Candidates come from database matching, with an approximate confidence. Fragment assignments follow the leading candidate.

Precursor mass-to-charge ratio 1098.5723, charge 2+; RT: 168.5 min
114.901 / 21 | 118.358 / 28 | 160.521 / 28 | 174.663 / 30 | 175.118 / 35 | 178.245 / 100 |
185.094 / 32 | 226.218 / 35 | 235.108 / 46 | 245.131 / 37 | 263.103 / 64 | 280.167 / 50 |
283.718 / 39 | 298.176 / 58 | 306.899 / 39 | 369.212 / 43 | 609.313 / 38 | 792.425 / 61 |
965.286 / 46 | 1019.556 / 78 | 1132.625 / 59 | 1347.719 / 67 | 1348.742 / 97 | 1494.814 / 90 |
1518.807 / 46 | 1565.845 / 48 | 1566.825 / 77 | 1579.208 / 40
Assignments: 792.425 is y7; 1019.556 is y9; 1132.625 is y10; 1347.719 is y12; 1494.814 is y13; 1565.845 is y14; 263.103 is b2; 235.108 is a2; 280.167 is int(PSL-H2O); 298.176 is int(PSL); 369.212 is int(APSL)
Interpretation: DFAPSLAFSQINLLC[Carbamidomethyl]SLATK - 0.90
PTMs: carbamidomethylation on C15
Theoretical neutral mass: 2195.1296 Da
Explained intensity: 46%
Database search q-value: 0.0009
Source protein: DNA polymerase V (CELE_K04C2.2, Q21210)

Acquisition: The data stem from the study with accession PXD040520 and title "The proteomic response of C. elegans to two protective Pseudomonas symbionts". The biological material was derived from Caenorhabditis elegans. Experimental condition: material: whole body; genotype: wild type; treatment: Escherichia coli OP50 (control); time: 12 h post L4 (young adult); medium: peptone-free medium plates. Cleaved with trypsin. Spectra were recorded on Orbitrap Fusion Lumos using HCD fragmentation.